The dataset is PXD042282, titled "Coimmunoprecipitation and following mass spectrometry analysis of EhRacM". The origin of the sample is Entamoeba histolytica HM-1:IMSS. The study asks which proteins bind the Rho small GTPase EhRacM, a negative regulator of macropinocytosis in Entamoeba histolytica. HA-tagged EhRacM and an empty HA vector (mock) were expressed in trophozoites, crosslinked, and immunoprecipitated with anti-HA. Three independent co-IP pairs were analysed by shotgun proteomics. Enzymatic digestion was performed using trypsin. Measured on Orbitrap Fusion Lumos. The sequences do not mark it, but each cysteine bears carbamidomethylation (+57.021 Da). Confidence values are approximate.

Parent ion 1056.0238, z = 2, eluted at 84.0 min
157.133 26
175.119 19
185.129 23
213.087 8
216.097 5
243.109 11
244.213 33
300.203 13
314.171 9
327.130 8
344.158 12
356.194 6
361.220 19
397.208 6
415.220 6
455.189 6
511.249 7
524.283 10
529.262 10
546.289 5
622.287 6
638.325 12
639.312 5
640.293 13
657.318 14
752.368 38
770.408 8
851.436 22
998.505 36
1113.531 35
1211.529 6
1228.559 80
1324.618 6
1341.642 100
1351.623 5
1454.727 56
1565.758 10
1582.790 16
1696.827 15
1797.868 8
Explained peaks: 175.119 y1 +R, 361.220 y3 +SV, 524.283 y4 +Y, 638.325 y5 +N, 752.368 y6 +N, 851.436 y7 +V, 1228.559 y10 +DDF, 1341.642 y11 +L, 1454.727 y12 +L, 1582.790 y13 +Q, 1696.827 y14 +N, 1797.868 y15 +T, 185.129 b2 +AL, 314.171 b3 +E, 415.220 b4 +T, 529.262 b5 +N, 657.318 b6 +Q, 770.408 b7 +L, 1211.529 y10-17, 1324.618 y11-17, 1565.758 y13-17, 397.208 b4-18, 511.249 b5-18, 639.312 b6-18, 640.293 b6-17, 157.133 a2, 216.097 int TN, 243.109 int NQ, 344.158 int TNQ, 356.194 int NQL
Putative peptide: ALETNQLLDDFVNNYSVR [99%]
Modifications: none; Precursor mass error: -0.0 ppm; Matched intensity: 79%; Protein's organism: Entamoeba histolytica; Measured neutral mass: 2110.033 Da